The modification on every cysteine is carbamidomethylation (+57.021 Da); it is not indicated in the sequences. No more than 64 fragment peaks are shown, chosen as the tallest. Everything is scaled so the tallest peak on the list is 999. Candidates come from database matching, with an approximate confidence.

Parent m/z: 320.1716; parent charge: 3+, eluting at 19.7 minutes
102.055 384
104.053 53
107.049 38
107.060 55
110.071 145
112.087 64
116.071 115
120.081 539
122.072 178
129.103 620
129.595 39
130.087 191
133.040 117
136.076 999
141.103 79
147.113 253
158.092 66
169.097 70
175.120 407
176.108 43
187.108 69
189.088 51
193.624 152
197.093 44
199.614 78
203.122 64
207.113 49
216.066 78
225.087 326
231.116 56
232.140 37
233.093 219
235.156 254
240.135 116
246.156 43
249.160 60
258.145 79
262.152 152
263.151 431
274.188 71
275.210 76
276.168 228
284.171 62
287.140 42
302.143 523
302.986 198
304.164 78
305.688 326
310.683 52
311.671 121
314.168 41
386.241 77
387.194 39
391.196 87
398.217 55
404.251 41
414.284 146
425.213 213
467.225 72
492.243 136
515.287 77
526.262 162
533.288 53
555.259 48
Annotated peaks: {"102.055": "immonium E", "129.103": "y1-H2O", "130.087": "y1-NH3", "147.113": "y1", "158.092": "b2 2+", "193.624": "y3 2+", "240.135": "y2-H2O", "258.145": "y2", "287.140": "b4 2+", "314.168": "prec-H2O 3+", "386.241": "y3", "515.287": "y4", "555.259": "b4-H2O"}
Candidate: KWEEKE(-h2o)K
ID confidence: 0.30
Could also be: KWE(-h2o)EKEK [0.05]
Too few site-determining ions to place the modification firmly.

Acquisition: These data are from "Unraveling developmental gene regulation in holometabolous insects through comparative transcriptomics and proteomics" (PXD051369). The analysed material came from Bombyx mori. Sample conditions: material: whole animal; time: pupa, day 3 post-pupation; stage: pupa. Protein digestion was performed with trypsin. Setup: Orbitrap Exploris 480, HCD.